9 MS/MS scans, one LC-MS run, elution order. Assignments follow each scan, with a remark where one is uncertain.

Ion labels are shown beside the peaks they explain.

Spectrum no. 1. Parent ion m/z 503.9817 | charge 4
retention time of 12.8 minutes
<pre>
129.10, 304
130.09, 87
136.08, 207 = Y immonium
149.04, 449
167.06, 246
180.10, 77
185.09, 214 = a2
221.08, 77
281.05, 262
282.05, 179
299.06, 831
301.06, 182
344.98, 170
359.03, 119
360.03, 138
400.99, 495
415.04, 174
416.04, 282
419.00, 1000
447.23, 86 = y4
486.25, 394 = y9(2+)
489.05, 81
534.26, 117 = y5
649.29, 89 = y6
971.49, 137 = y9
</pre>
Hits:
1) DPGQDTYQHPPKDSSGQR | tentative

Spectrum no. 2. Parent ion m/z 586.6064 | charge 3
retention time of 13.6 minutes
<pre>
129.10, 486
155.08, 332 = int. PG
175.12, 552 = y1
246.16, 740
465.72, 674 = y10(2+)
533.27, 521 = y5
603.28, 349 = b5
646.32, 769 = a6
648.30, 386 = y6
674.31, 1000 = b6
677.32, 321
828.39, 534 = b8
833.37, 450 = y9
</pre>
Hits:
1) RTEESAPGPGGADAASER | good
Mods: none
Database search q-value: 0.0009
Protein match: Multidrug and toxin extrusion protein 1 (Slc47a1, Q8K0H1)
Termini: one end was not made by the enzyme

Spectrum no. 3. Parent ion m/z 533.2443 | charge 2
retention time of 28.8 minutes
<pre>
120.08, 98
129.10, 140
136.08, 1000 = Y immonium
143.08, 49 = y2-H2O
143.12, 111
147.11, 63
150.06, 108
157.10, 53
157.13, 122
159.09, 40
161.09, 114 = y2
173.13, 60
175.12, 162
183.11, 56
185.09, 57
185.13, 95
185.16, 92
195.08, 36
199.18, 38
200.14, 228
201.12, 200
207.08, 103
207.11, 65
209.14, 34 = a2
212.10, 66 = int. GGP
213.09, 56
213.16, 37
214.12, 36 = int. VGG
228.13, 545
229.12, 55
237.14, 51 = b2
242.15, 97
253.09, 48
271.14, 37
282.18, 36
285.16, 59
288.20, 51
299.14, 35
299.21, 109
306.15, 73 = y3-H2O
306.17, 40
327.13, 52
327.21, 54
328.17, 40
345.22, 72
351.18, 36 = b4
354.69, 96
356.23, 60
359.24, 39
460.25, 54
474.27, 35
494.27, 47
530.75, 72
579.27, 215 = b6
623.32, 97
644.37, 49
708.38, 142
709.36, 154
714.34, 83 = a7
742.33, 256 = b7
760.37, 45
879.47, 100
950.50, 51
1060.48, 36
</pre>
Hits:
1) HVGGPMYYAA | fair

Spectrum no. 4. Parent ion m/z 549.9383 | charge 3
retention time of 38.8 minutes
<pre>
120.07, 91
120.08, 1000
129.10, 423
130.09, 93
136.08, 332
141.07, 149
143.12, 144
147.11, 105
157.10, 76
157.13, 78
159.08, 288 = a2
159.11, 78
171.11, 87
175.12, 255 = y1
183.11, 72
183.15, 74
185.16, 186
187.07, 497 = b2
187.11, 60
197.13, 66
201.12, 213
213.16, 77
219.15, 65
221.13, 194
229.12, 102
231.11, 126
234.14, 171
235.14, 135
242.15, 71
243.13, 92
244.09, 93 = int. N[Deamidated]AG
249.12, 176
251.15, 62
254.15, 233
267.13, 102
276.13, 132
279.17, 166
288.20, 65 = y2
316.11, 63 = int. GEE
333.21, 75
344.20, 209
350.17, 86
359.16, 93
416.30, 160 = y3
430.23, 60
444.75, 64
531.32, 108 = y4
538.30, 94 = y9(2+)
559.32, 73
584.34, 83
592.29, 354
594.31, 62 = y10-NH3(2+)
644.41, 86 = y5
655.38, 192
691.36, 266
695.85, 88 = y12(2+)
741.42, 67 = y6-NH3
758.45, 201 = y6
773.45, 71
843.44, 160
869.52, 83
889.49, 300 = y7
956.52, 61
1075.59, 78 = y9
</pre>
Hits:
1) AN[Deamidated]AGEESVMNLDKLR | firm
Mods: deamidation on N2
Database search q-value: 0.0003
Protein match: Succinate dehydrogenase [ubiquinone] flavoprotein subunit, mitochondrial (Sdha, Q8K2B3)

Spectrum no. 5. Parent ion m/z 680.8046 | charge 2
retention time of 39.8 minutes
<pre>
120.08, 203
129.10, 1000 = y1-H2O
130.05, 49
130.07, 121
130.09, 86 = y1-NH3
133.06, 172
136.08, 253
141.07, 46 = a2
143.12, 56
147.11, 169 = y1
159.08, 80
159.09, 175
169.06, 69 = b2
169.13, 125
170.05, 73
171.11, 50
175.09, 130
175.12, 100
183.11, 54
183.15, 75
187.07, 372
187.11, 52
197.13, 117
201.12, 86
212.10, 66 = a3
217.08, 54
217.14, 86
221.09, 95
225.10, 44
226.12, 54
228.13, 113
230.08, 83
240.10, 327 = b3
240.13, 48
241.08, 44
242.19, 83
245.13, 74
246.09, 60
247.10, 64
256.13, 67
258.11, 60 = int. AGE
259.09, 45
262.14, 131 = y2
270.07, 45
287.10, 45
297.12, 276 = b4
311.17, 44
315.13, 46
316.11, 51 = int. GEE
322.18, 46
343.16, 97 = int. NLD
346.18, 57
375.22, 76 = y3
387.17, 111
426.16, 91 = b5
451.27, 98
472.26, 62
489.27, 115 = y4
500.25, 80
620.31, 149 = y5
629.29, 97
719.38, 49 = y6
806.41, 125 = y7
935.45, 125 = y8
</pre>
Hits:
1) AN[Ammonia-loss]AGEESVMNLDK | fair

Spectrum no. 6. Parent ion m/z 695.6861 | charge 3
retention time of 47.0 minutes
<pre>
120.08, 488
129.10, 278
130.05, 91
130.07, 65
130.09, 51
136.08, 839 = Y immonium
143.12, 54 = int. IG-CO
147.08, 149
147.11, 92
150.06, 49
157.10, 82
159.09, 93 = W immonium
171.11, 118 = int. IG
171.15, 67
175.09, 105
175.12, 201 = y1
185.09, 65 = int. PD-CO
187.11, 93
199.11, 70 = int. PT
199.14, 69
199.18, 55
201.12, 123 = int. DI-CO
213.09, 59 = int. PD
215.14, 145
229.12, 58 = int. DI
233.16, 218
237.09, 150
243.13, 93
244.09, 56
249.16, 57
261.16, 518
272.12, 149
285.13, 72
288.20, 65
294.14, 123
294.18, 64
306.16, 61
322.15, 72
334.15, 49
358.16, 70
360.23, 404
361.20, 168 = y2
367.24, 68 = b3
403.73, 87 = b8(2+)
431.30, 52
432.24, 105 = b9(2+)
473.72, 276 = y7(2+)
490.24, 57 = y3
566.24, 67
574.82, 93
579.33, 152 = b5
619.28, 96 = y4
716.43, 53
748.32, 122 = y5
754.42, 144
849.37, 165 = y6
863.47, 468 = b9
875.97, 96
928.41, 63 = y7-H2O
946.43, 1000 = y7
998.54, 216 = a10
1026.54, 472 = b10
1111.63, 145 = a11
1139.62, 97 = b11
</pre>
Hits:
1) RPIPDIGGGYIPTEEEWR | firm
Mods: none
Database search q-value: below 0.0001
Protein match: OCIA domain-containing protein 1 (Ociad1, Q9CRD0)
Termini: one end was not made by the enzyme

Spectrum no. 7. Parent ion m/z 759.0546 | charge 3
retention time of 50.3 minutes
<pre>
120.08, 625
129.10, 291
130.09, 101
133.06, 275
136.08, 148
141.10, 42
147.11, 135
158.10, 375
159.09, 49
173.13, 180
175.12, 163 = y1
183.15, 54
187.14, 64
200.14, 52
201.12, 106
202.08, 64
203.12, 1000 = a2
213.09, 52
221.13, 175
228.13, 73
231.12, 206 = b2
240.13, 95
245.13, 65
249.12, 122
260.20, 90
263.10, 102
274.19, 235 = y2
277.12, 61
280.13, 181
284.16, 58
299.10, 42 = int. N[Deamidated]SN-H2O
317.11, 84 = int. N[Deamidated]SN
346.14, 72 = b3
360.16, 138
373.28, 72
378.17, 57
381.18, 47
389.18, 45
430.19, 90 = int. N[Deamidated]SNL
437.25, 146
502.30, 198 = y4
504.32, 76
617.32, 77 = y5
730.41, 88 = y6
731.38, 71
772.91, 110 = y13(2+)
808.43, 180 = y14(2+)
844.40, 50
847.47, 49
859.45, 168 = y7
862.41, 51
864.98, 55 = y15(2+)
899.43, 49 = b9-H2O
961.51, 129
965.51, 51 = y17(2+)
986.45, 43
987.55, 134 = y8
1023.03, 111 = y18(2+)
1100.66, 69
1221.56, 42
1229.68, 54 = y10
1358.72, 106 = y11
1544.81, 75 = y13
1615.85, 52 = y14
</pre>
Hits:
1) MVN[Deamidated]SNLASVEELKEIDVEVR | firm
Mods: deamidation on N3
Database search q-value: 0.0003
Protein match: Pyruvate dehydrogenase E1 component subunit alpha, somatic form, mitochondrial (Pdha1, P35486)

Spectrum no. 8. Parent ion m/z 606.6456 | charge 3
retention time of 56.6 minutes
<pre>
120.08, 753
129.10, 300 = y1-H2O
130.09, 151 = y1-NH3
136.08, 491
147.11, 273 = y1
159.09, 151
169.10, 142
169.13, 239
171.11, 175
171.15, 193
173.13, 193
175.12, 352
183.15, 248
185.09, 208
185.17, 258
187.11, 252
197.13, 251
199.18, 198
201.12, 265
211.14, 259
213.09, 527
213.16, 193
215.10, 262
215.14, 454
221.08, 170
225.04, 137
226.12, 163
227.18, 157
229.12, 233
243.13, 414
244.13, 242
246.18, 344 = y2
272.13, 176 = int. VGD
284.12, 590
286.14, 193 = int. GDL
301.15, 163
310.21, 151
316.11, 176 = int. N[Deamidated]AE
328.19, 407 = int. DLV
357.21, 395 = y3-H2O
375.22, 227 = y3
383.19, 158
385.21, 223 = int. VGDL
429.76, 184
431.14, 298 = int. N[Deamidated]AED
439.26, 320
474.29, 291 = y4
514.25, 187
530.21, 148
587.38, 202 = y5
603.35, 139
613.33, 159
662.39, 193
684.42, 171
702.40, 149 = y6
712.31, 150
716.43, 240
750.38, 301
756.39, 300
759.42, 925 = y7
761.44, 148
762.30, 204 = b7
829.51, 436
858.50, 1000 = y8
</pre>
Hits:
1) MSIN[Deamidated]AEDVVVGDLVEVK | good
Mods: deamidation on N4
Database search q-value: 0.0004
Protein match: Sodium/potassium-transporting ATPase subunit alpha-1 (Atp1a1, Q8VDN2)

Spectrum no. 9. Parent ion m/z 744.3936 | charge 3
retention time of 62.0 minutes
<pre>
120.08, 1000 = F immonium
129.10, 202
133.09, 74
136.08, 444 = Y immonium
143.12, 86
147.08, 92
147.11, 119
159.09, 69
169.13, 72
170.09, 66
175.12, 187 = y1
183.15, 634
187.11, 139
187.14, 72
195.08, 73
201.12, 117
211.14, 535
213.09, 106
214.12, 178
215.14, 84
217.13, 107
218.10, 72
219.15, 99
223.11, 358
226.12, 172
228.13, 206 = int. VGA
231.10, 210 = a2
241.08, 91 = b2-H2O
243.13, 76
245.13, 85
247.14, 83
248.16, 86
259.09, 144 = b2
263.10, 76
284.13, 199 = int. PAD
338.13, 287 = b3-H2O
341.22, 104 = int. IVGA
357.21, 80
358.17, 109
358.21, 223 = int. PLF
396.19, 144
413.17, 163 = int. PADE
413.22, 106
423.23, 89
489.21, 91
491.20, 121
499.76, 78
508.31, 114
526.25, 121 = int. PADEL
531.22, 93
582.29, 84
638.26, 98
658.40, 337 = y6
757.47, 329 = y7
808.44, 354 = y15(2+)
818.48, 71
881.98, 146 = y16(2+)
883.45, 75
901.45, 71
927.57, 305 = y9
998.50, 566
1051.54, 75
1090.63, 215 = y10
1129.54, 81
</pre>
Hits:
1) EEPLFPADELYGIVGANLKR | good
Mods: none
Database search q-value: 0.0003
Protein match: Methylcrotonoyl-CoA carboxylase beta chain, mitochondrial (Mccc2, Q3ULD5)
Termini: one end was not made by the enzyme

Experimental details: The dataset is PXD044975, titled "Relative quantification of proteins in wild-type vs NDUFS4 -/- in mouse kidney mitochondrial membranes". Sample source (organism): Mus musculus. Sample conditions: material: kidney mitochondrial membranes; genotype: wild type; health: healthy; time: age 4-5 weeks. The proteins were cleaved with trypsin. The instrument was Q Exactive HF, and the fragmentation method was HCD.